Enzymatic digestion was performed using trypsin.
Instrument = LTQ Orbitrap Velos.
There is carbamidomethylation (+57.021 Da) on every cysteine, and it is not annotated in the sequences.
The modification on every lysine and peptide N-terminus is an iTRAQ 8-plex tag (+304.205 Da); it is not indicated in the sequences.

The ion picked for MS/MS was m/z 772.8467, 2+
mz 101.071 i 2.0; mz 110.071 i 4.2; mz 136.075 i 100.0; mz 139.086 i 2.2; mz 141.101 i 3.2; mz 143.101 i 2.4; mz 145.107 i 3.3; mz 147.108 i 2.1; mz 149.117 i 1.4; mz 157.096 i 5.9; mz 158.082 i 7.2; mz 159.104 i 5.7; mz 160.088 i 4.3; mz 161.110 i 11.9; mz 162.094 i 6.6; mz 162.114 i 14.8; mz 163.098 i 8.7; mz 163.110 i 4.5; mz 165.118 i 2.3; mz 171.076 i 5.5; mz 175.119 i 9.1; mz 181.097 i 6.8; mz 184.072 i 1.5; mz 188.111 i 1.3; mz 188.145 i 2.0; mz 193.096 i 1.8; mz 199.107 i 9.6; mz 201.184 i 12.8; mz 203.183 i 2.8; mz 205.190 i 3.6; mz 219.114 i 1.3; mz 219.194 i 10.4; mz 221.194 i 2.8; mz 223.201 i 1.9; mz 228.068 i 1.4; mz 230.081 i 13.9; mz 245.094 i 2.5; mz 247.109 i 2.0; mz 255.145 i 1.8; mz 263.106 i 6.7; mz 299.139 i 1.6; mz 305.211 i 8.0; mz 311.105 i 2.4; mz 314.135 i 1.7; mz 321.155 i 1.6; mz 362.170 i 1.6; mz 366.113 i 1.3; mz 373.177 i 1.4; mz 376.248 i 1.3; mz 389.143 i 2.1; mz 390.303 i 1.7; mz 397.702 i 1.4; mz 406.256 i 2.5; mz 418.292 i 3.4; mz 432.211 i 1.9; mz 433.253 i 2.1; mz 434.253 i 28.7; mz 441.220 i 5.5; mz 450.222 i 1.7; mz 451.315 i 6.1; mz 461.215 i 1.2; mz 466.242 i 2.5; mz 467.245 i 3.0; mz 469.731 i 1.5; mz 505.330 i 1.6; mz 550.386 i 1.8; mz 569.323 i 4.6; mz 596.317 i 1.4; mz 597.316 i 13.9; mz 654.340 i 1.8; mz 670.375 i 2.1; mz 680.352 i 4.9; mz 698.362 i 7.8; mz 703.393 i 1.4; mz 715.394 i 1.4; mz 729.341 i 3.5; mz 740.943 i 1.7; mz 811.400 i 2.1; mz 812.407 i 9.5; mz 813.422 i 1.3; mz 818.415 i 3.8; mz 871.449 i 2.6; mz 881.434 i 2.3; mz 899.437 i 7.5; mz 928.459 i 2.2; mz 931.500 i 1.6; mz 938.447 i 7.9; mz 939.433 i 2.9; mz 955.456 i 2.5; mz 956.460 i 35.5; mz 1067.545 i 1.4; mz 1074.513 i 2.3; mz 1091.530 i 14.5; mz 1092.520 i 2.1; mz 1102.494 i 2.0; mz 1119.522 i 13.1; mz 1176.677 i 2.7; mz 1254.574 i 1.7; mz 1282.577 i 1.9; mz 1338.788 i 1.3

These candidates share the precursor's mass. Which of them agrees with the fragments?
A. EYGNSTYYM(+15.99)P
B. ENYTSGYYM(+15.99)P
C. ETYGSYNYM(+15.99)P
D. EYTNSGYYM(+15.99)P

D, peptide EYTNSGYYM(+15.99)P. A count of matched b and y ions gives 7 for A, 7 for B, 5 for C and 9 for D.

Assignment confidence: very high, 99%
Matched peaks:
136.075,immonium Y
956.460,b6
434.253,b1
1091.530,a7
597.316,b2
1119.522,b7
199.107,y2-64
812.407,b4
305.211,tag ion
938.447,b6-18
698.362,b3
899.437,b5
263.106,y2
680.352,b3-18
569.323,a2
939.433,b6-17
245.094,y2-18
406.256,a1
311.105,internal YM(+15.99)
881.434,b5-18
928.459,a6
670.375,a3
1102.494,b7-17
1282.577,b8
362.170,y3-64